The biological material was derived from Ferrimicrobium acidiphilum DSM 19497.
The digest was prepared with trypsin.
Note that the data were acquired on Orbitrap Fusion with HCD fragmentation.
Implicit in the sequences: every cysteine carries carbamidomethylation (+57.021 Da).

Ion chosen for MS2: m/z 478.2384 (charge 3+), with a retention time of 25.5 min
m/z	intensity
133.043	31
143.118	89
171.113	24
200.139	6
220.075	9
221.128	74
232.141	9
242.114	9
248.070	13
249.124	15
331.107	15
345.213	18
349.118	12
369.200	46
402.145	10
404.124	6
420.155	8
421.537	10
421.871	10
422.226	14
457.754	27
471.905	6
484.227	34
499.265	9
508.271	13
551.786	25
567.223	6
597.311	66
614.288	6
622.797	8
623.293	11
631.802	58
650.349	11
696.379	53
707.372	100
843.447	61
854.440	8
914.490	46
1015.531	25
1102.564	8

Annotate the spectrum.
133.043 = immonium C(cam); 143.118 = a2; 171.113 = b2; 220.075 = int. CS-CO; 232.141 = y2; 248.070 = int. CS; 331.107 = int. CST-H2O; 349.118 = int. CST; 369.200 = y3; 420.155 = int. CSTA; 421.537 = y11+++; 421.871 = y11+++ iso1; 422.226 = y7++; 484.227 = y4; 499.265 = y9-H2O++; 508.271 = y9++; 551.786 = y10++; 597.311 = y5; 622.797 = y11-H2O++; 623.293 = y11-NH3++; 631.802 = y11++; 696.379 = y6; 843.447 = y7; 914.490 = y8; 1015.531 = y9; 1102.564 = y10

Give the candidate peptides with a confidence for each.
AVCSTAFVLDHGR (secure, 99%)